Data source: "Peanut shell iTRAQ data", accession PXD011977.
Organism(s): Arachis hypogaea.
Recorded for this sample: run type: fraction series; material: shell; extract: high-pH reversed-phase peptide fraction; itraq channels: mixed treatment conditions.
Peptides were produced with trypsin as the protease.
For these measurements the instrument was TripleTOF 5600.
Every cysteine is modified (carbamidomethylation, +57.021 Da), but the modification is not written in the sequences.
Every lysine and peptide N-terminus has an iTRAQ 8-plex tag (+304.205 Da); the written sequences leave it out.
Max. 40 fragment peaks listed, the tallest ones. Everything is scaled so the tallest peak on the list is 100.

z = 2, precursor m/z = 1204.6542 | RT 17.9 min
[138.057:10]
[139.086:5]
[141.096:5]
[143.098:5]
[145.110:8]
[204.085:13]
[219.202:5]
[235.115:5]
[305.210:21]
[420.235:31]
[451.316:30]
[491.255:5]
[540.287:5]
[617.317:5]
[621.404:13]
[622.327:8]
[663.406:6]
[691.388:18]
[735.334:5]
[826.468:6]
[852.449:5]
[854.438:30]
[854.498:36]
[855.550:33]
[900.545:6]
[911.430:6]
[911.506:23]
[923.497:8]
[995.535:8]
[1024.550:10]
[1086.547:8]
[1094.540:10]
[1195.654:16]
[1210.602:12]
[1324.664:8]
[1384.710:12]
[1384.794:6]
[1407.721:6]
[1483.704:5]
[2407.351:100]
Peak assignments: 451.316 (y1+) | 621.404 (y3+) | 855.550 (y5+) | 1384.710 (y10+) | 420.235 (b1+) | 491.255 (b2+) | 691.388 (b4+) | 854.438 (b5+) | 911.506 (b6+) | 1024.550 (b7+) | 1210.602 (b9+) | 1324.664 (b10+) | 1407.721 (b11-H2O+) | 1195.654 (prec-H2O++) | 235.115 (internal PH) | 305.210 (whole tag)
Best match: DASLYGLGENTQPHGIK
Confidence: very high, 99%
Elemental formula: C92[13C]14H170N28[15N]2O33 | Calculated mass: 2407.2957 Da | Precursor error: -0.8 ppm | Share of listed intensity explained: 49% | Protein match: Alpha-xylosidase (Ahy_A05g022241, A0A445D029) | Position in protein: 179-195 | Species: Arachis hypogaea | Order not shown by the fragments: S3-L4, G8-E9, T11-Q12, P13-H14, G15-I16